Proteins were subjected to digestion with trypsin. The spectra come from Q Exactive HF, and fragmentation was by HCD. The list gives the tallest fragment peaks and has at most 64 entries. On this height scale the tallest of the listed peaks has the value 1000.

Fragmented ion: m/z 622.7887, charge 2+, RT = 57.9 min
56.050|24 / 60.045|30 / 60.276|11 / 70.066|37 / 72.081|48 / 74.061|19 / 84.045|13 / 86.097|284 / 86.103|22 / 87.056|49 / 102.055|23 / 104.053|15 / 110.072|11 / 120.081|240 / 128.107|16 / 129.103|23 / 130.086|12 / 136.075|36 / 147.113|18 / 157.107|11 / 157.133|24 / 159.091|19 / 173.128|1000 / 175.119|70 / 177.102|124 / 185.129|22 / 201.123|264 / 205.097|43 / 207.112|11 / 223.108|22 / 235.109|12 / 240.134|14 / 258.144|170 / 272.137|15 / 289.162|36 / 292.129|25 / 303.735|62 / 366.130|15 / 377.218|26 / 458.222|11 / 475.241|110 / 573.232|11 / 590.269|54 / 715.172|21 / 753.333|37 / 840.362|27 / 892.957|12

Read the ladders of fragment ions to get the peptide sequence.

The neutral mass of the precursor (m/z 622.7887, 2+) is 1243.563 Da.

Take water plus a proton (19.018) as the start and read the y series from the C-terminus:
y1 175.119: +156.101 = R
y2 289.162: +114.043 = N
y3 475.241: +186.079 = W
y4 590.269: +115.028 = D
y5 753.333: +163.064 = Y
y6 840.362: +87.029 = S
Difference between MH+ and the last y ion: 404.21 = unidentified residues

The b series is read from the N-terminus and starts from a proton (1.007):
b2 201.123: +200.116 = a mass that would fit L/I + S, or T + V
b3 258.144: +57.021 = G

The complement of y 840.362 lies 147.07 from b 258.144: F

Putting the steps together: [gap 200.116]GFSYDWNR. This is not a full sequence.

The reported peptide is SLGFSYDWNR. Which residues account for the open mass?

SL accounts for the 200.116 gap (calc. 200.116).
The whole peptide comes to 1243.562 Da, against 1243.563 measured.

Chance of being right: 99%
What each peak is: y1 (175.119), y2 (289.162), y3 (475.241), y4 (590.269), y5 (753.333), y6 (840.362), b2 (201.123), b3 (258.144), y1-H2O (157.107), y2-NH3 (272.137), b3-H2O (240.134), a1 (60.045), a2 (173.128), int GF-CO (177.102), int GF (205.097), int FS-CO (207.112), int FS (235.109), int GFS (292.129), int SYD (366.130), Imm-L/I (86.097), Imm-N (87.056), Imm-F (120.081), Imm-Y (136.075), Imm-W (159.091)